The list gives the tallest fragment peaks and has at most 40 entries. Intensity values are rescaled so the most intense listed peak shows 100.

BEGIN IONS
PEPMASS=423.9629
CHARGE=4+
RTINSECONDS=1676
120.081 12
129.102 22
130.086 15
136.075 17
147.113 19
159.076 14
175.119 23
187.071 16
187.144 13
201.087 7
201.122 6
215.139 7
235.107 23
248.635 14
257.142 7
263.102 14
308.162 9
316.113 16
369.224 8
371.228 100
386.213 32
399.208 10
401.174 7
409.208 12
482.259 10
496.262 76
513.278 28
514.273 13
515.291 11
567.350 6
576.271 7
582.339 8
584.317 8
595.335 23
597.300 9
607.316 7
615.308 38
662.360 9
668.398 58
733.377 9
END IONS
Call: TLREDPADAEVPSHR
Conf.: very likely, 90%
PTMs: none | Chemical formula: C70H113N23O26 | Calculated mass: 1691.8227 Da | Precursor error: -0.1 ppm | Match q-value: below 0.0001 | Source protein: Proline--tRNA ligase (proS, A0A9R0U7E2) | Position in protein: 12-26 | Organism: Amycolatopsis mediterranei | Neutral mass: 1691.822 Da | Order taken from the database: T1-L2, R3-D5, P6-E10, S13-H14
Peak labels: [(175.12, "y(1)"), (399.21, "y(3)"), (496.26, "y(4)"), (248.64, "y(4)++"), (595.34, "y(5)"), (215.14, "b(2)"), (615.31, "b(5)"), (308.16, "b(5)++"), (597.30, "b(5)-H2O"), (187.14, "a(2)"), (316.11, "DAE internal"), (401.17, "RED internal")]

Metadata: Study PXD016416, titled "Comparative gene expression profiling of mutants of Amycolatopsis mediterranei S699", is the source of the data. The sample was prepared from Amycolatopsis mediterranei S699. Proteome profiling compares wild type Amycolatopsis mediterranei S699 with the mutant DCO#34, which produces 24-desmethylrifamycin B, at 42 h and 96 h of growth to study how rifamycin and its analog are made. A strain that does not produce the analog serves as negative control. Cells lysed in SDS/DTT buffer with heat-freeze cycles and bead beating, acetone/TCA precipitation, trypsin digestion (in-solution or in-gel), nanoLC C18 reversed-phase with data-dependent MS/MS on an Orbitrap. Recorded for this sample: material: cells. Enzyme used for proteolysis: trypsin. Which instrument? Q Exactive.